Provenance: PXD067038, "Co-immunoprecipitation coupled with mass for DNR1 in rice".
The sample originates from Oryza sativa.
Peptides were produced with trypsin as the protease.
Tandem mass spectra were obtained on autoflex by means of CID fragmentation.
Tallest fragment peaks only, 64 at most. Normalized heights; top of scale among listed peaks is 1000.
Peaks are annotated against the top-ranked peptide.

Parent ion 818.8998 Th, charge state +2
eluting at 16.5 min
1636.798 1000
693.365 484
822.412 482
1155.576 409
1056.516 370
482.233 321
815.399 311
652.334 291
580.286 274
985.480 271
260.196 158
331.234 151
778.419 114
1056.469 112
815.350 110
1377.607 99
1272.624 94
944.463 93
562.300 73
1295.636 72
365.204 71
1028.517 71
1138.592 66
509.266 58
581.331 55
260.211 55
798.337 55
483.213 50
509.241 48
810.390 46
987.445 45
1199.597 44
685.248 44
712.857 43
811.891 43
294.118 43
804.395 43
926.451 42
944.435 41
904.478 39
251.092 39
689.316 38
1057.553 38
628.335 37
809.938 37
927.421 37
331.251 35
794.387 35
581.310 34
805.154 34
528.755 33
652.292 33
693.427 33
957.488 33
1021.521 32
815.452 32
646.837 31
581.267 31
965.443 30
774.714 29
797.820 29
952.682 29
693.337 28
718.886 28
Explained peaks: 260.20 = y2, 331.23 = y3, 482.23 = y4, 652.33 = y6, 815.40 = y7, 944.44 = y8, 1272.62 = y12, 509.24 = b6, 580.29 = b7, 693.37 = b8, 822.41 = b9, 985.48 = b10, 1056.52 = b11, 528.76 = b11^2, 1155.58 = b12, 1377.61 = b14, 689.32 = b14^2, 927.42 = y8-NH3, 804.40 = b9-H2O, 1028.52 = a11, 810.39 = p-NH3^2, 1636.80 = p
What it could be: {"HAGVGSAIEYAVC(triox)ALK": 0.90}
Formula: C70H113N19O24S; Calculated mass: 1635.7927 Da; Observed mass: 1635.785 Da; Order not shown by the fragments: H1-V4, G5-S6, L15-K16